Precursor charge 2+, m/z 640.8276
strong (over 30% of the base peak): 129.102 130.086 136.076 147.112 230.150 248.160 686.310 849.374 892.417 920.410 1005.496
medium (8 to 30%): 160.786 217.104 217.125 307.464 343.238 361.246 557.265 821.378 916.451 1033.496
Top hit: RAEAEEYALTK
Conf.: 0.99
Mods: none
Precursor error: -0.1 ppm
Bonds covered: 6 of 10
Protein match: GMP synthase [glutamine-hydrolyzing] subunit A (guaAA, Q58970)
Protein's organism: Methanocaldococcus jannaschii
Neutral mass: 1279.641 Da
Stretches of unproven order: R1-E5
Ions assigned:
686.310 b6
920.410 b8
136.076 imm(Y)
248.160 y2
129.102 y1-H2O
147.112 y1
892.417 a8
1005.496 a9
130.086 y1-NH3
849.374 b7
230.150 y2-H2O
1033.496 b9
557.265 b5
821.378 a7
361.246 y3
343.238 y3-H2O

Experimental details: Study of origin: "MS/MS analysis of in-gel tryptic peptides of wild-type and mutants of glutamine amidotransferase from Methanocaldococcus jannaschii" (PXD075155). Taxon: Methanocaldococcus jannaschii. The study asks which residues near Asn109 catalyse its conversion to a stable succinimide in Methanocaldococcus jannaschii glutamine amidotransferase (MjGATase). Wild-type and single and double point-mutant proteins were purified, digested in-gel with trypsin and analysed by LC-MS/MS. The goal was to measure the proportions of intact Asn109, succinimide and Asp/isoAsp forms. Sample conditions: material: purified recombinant glutamine amidotransferase, in-gel tryptic peptides; genotype: D110N substitution. The proteins were cleaved with trypsin. Data acquired on Q Exactive HF.